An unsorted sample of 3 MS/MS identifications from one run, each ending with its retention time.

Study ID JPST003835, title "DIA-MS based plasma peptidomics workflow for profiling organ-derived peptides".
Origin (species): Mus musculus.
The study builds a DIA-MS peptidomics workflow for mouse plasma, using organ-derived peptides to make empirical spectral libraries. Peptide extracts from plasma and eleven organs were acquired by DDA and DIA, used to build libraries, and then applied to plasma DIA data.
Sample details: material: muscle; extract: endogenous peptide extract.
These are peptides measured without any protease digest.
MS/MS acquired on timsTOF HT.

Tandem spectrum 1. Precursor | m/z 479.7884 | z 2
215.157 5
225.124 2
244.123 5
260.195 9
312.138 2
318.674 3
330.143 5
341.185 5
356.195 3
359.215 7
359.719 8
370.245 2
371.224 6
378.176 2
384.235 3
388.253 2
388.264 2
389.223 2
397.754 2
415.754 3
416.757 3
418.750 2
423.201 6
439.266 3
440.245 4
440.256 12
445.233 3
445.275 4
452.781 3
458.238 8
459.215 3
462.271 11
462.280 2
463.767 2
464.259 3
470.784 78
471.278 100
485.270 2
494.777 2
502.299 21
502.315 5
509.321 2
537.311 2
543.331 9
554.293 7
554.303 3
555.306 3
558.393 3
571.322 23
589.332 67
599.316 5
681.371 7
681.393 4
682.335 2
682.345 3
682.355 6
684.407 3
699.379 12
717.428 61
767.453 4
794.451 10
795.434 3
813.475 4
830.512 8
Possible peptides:
  QLKSGGQLK (very strong, 99%)
Fragment annotation:
471.278: prec-NH3^2
470.784: prec-H2O^2
589.332: y6
717.428: y7
571.322: b6
502.299: y5
699.379: b7
794.451: b8-H2O
260.195: y2
830.512: y8
554.293: b6-NH3
681.371: b7-H2O
359.215: y7^2
371.224: y3-NH3
682.355: b7-NH3
330.143: SGGQ internal
341.185: b7-H2O^2
445.275: y4
440.245: b4-NH3
813.475: y8-NH3
356.195: GGQL internal
439.266: b4-H2O
795.434: b8-NH3
415.754: y8^2
225.124: b2-NH3
388.253: y3
370.245: b3
485.270: y5-NH3
Elution time: 5.5 minutes

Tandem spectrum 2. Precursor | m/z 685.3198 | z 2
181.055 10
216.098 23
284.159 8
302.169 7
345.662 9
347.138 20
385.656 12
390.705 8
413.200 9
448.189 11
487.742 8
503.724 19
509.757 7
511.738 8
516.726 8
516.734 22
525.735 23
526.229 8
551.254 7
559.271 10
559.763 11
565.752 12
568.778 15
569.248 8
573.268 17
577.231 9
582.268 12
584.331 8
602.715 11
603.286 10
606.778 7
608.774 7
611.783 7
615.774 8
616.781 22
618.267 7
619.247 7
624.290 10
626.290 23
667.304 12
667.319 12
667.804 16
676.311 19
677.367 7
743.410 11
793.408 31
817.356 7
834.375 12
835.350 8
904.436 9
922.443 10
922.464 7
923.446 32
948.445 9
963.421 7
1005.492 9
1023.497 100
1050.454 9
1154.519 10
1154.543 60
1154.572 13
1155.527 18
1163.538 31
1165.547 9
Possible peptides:
  SQMTETRESLST (very strong, 99%)
Fragment annotation:
1023.497: y9
1154.543: y10
793.408: y7
1163.538: b10
216.098: b2
525.735: b9^2
616.781: b11-H2O^2
347.138: b3
676.311: prec-H2O^2
573.268: b10-H2O^2
582.268: b10^2
834.375: b7
448.189: b4
922.443: y8
1005.492: y9-H2O
1050.454: b9
904.436: y8-H2O
577.231: b5
516.726: b9-H2O^2
817.356: b7-NH3
302.169: y3-H2O
963.421: b8
Elution time: 11.0 minutes

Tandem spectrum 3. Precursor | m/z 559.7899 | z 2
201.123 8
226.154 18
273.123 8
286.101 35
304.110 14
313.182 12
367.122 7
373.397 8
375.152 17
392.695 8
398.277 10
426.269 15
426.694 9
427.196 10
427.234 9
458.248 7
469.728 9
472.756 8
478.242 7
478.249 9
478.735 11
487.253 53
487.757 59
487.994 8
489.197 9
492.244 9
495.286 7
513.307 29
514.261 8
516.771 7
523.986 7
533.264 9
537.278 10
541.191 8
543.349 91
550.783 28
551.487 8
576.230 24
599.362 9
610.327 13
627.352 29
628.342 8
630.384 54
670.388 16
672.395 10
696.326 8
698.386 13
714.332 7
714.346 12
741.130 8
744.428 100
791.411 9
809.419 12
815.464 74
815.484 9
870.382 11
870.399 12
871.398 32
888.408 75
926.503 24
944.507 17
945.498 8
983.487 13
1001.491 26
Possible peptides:
  SSEANSPKSIV (very strong, 99%)
Fragment annotation:
744.428: y7
543.349: y5
888.408: b9
815.464: y8
630.384: y6
286.101: b3-H2O
550.783: prec-H2O^2
1001.491: b10
926.503: y9-H2O
576.230: b6
226.154: PK internal
944.507: y9
375.152: b4
426.269: PKSI internal
983.487: b10-H2O
870.399: b9-H2O
492.244: b10-H2O^2
427.234: NSPK internal
489.197: b5
201.123: SI internal
273.123: ANS internal
472.756: y9^2
Elution time: 12.1 minutes